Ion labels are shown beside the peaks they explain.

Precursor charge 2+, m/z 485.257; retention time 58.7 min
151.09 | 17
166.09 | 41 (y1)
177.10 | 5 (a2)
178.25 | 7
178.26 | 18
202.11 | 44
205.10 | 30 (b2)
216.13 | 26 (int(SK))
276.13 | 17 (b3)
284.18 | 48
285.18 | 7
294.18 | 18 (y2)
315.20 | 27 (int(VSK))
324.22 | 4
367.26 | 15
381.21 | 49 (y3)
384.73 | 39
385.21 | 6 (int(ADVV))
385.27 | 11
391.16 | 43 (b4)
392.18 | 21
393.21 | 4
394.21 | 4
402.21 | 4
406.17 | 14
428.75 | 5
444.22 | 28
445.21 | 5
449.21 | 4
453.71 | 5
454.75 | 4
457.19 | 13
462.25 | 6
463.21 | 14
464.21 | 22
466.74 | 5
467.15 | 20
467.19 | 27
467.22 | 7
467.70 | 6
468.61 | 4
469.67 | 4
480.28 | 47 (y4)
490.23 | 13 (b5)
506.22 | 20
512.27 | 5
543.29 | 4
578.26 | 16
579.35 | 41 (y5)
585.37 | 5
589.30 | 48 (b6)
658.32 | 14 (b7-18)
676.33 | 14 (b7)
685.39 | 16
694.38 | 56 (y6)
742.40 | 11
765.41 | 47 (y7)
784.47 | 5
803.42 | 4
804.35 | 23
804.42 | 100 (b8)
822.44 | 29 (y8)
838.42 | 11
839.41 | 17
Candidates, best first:
* FGADVVSKF, 0.99
Calculated mass: 968.4967 Da
Backbone bonds with an ion: 8 of 8
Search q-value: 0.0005
Organism: Homo sapiens
Neutral mass: 968.499 Da
Order taken from the database: none

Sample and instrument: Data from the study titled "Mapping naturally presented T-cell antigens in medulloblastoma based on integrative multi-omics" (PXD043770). Sample from Homo sapiens. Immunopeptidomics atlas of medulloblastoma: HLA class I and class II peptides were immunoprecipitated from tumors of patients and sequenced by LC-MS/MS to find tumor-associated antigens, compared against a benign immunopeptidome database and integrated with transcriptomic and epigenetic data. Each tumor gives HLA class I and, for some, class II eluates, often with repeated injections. Sample conditions: material: brain tumor tissue; clinical group: medulloblastoma; extract: HLA class I immunoprecipitation (W6/32). The workflow contained no protease digestion step. Peptides were fragmented with CID and the spectra were recorded on Orbitrap Fusion Lumos.